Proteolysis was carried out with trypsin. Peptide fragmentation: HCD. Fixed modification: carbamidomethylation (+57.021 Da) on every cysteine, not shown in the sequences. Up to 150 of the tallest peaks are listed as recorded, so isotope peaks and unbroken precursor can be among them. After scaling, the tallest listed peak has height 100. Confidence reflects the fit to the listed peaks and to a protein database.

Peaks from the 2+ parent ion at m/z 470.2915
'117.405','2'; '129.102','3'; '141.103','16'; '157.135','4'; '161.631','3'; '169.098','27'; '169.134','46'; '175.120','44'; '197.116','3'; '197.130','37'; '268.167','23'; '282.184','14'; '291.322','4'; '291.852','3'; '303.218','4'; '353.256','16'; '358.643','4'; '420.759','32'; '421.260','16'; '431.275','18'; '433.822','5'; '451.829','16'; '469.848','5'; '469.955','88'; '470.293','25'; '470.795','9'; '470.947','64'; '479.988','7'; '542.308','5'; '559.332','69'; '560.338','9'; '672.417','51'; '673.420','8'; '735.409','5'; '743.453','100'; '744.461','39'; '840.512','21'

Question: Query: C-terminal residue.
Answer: Arginine (R)

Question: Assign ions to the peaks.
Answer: y(1) = 175.120, y(2) = 303.218, y(3) = 431.275, y(4) = 559.332, y(5) = 672.417, y(6) = 743.453, y(7) = 840.512, y(7)^2+ = 420.759, b(2) = 197.130, b(3) = 268.167, y(4)-NH3 = 542.308, a(2) = 169.134, parent^2+ = 470.293, internal PA-CO = 141.103, internal PA = 169.098, internal PAI = 282.184, y(7)^2+ isotope = 421.260, parent^2+ isotope = 470.795, y(4) isotope = 560.338, y(5) isotope = 673.420, y(6) isotope = 744.461

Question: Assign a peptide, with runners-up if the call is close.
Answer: VPAIQQKR 99%

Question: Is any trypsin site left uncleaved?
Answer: Count: 1. Location: after K7.

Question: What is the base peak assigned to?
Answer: Ion: y(6). m/z: 743.453. Corresponds to the last 6 residues (AIQQKR), charge 1+.

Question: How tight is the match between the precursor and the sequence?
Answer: The error is +2.4 ppm, given a calculated m/z of 470.2904.

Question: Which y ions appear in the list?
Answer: y1, y2, y3, y4, y5, y6 and y7.